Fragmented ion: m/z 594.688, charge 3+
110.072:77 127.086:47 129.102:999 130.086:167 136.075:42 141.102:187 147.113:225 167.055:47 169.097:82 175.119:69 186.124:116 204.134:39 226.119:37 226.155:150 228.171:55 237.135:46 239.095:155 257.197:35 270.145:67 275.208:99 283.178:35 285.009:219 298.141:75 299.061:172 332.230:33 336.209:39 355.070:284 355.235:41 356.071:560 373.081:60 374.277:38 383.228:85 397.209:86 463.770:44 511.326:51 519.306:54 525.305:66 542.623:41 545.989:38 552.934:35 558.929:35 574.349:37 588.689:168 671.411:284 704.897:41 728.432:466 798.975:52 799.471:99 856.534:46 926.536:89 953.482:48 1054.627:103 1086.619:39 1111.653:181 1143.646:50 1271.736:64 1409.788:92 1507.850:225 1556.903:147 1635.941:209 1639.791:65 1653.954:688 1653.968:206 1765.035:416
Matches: {"KPTAIK[+57.0215]TEGKPAEVKK": "uncertain", "KPTAIKTE[+57.0215]GKPAEVKK": "outside chance", "KPTAIKTEGK[+57.0215]PAEVKK": "outside chance"}
Peak identities for the first candidate: y1+ (147.113), y2+ (275.208), y3+ (374.277), y6+ (671.411), y6++ (336.209), y8+ (856.534), y10+ (1086.619), y11+ (1271.736), y13++ (728.432), y14+ (1556.903), y15+ (1653.954), b2+ (226.155), b5+ (511.326), b8+ (926.536), b8++ (463.770), b10+ (1111.653), b13++ (704.897), b14+ (1507.850), b15+ (1635.941), y1-H2O+ (129.102), y1-NH3+ (130.086), y2-H2O+ (257.197), parent-H2O+++ (588.689), int(PA-CO) (141.102), int(PA) (169.097), int(GK) (186.124), int(VK) (228.171), int(PTA) (270.145), int(GKP) (283.178), int(PAE) (298.141), int(PTAI) (383.228), int(PAEV) (397.209), int(PAEVK) (525.305)

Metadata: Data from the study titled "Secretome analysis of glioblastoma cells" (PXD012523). This sample is of Homo sapiens origin. Conditions of this sample: strain: LN308 glioblastoma cell line; material: conditioned medium (secretome); medium: serum-free DMEM; extract: ethanol-precipitated proteins, tryptic digest. Peptides were produced with trypsin as the protease. Acquisition instrument: Q Exactive.